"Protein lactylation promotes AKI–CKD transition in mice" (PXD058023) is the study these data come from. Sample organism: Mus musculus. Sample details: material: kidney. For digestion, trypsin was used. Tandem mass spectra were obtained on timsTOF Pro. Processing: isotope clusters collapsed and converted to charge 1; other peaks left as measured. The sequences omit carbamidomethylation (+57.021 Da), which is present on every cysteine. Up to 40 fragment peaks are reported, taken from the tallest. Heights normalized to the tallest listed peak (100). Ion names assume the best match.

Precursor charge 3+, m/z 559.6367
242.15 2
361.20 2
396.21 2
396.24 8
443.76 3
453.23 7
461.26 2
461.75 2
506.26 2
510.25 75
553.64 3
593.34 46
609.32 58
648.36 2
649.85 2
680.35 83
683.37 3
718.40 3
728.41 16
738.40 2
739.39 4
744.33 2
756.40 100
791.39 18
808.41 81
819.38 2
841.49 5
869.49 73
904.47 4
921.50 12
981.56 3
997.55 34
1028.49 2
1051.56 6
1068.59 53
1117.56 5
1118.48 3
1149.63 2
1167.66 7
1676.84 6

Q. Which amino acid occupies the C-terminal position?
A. R (arginine).

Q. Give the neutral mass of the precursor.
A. By the relation M = (m/z − 1.00728) × 3, M is 1675.888 Da.

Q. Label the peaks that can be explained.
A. 453.23 y3, 510.25 y4, 609.32 y5, 680.35 y6, 808.41 y7, 921.50 y8, 649.85 y10++, 593.34 b4, 756.40 b5, 869.49 b6, 997.55 b7, 1068.59 b8, 1167.66 b9, 791.39 y7-NH3, 904.47 y8-NH3, 361.20 b3-H2O, 1051.56 b8-NH3, 728.41 a5, 841.49 a6, 553.64 p-H2O+++, 242.15 internal IQ

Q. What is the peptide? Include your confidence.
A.
1. HIQK(+86.04)YLQAVGMFR - 90%

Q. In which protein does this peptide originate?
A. Cytoplasmic aconitate hydratase (Aco1, P28271), residues 332 to 344.

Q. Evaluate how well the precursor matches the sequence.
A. With a calculated m/z of 559.6362, the error comes to +0.9 ppm.

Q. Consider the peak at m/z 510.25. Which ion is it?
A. The signal at m/z 510.25 corresponds to y4, namely the last 4 residues (GMFR), charge 1+.